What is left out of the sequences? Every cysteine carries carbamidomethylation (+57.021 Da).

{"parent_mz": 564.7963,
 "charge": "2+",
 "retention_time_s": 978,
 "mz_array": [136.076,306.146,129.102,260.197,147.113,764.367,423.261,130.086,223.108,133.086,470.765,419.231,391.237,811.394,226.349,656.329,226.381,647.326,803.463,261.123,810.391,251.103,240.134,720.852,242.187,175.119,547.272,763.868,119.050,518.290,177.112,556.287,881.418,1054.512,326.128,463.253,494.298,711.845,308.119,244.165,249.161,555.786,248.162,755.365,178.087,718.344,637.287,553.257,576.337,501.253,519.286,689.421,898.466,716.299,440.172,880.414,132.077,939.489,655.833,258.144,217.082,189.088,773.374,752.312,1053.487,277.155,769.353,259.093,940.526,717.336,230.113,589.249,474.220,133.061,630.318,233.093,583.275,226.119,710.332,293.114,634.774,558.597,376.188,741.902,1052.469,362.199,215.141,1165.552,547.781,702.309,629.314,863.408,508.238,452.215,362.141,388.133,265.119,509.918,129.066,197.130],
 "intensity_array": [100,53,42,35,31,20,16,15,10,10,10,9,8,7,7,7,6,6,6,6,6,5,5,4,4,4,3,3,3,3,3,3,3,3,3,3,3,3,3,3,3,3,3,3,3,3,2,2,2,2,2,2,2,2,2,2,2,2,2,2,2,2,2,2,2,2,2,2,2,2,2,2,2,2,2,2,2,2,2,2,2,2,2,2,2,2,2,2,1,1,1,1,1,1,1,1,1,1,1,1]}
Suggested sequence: GMHNLITNTK - secure
Intensity explained: 22%
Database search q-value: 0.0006
Source protein: Tropomodulin-3 (TMOD3, Q9NYL9)
Location: 139-148
Protein's organism: Homo sapiens
Precursor neutral mass: 1127.578 Da
Order not fixed by the main ion series: G1-M2, T7-N8
Ion assignments:
| m/z | ion |
|---|---|
| 129.102 | y1-H2O |
| 130.086 | y1-NH3 |
| 147.113 | y1 |
| 248.162 | y2 |
| 308.119 | b3-H2O |
| 326.128 | b3 |
| 440.172 | b4 |
| 463.253 | y4 |
| 470.765 | y8²⁺ |
| 553.257 | b5 |
| 555.786 | p-H2O²⁺ |
| 556.287 | p-NH3²⁺ |
| 576.337 | y5 |
| 689.421 | y6 |
| 803.463 | y7 |
| 940.526 | y8 |

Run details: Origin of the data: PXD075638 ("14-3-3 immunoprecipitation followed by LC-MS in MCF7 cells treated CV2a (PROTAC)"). Sample organism: Homo sapiens. Sample details: strain: MCF7; material: cells; extract: pan-14-3-3 immunoprecipitation. The peptides come from proteins digested with trypsin. Run on Orbitrap Exploris 480, fragmented with HCD.